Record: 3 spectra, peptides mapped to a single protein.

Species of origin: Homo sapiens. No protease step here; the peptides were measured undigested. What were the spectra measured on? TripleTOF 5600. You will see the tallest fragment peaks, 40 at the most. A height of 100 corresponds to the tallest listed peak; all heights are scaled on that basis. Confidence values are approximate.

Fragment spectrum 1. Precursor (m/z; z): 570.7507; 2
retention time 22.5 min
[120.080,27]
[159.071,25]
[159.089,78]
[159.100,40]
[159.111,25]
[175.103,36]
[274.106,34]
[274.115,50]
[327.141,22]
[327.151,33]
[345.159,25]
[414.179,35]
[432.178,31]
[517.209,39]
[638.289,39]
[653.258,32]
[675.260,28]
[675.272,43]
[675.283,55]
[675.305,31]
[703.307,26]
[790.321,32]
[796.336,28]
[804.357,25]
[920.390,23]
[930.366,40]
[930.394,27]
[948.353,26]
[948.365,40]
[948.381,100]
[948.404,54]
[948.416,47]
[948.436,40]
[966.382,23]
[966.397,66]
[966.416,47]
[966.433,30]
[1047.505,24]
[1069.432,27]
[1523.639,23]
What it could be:
- ASWSAGDFGSVG (firm, 99%)
Interpreted peaks:
  948.381 b10-H2O
  159.089 immonium W
  966.397 b10
  274.115 int(SW)
  675.272 b7
  638.289 y7
  175.103 y2
  414.179 b4-H2O
  432.178 b4
  796.336 y9
  1069.432 y11
  120.080 immonium F
  804.357 b8-H2O
  345.159 b3
  159.071 b2
  327.141 b3-H2O

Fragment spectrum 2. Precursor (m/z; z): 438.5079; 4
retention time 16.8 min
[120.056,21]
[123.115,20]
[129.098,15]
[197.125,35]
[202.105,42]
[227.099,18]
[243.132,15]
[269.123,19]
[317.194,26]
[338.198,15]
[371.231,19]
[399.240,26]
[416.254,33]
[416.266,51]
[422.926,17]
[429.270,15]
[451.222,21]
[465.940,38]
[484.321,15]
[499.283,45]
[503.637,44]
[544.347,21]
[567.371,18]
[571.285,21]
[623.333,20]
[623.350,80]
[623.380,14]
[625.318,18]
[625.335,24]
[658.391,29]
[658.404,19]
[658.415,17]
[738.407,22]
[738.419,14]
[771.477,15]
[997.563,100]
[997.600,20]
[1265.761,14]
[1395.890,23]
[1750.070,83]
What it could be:
- ELIERIPELNKVARA (firm, 99%)
Interpreted peaks:
  997.563 y9
  623.350 b5-H2O
  416.266 y4
  499.283 y9(2+)
  503.637 y13(3+)
  465.940 y12(3+)
  317.194 y3
  399.240 y4-NH3
  544.347 y5
  658.404 y6
  227.099 int(PE)
  422.926 y11(3+)
  338.198 b3-H2O
  243.132 b2
  771.477 y7

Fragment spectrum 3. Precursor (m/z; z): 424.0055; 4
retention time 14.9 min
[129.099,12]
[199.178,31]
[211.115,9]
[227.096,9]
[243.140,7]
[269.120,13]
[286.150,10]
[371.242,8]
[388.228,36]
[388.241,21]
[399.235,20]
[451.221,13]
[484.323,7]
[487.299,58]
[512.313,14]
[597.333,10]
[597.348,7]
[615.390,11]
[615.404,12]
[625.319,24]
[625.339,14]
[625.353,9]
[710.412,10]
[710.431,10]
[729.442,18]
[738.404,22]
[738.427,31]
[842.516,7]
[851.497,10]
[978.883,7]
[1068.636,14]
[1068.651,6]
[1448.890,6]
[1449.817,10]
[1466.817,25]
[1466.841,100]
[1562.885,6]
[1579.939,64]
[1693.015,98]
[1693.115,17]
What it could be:
- LIERIPELNKVARAA (firm, 99%)
Interpreted peaks:
  1466.841 y13
  1693.015 prec
  1579.939 y14
  487.299 y5
  388.228 y4
  199.178 a2
  399.235 int(IER)
  729.442 y7
  512.313 b4
  1068.636 y10
  615.390 y6
  1449.817 y13-NH3
  851.497 b7
  286.150 int(ER)
  842.516 y8
  243.140 int(NK)
  484.323 a4
  1562.885 y14-NH3

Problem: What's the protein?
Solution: Transferrin receptor protein 1 (TFRC, P02786).

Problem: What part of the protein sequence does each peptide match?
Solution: ASWSAGDFGSVG (451-462), ELIERIPELNKVARA (575-589), LIERIPELNKVARAA (576-590).

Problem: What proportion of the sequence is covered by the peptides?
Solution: They cover 28 of 760 residues (4%).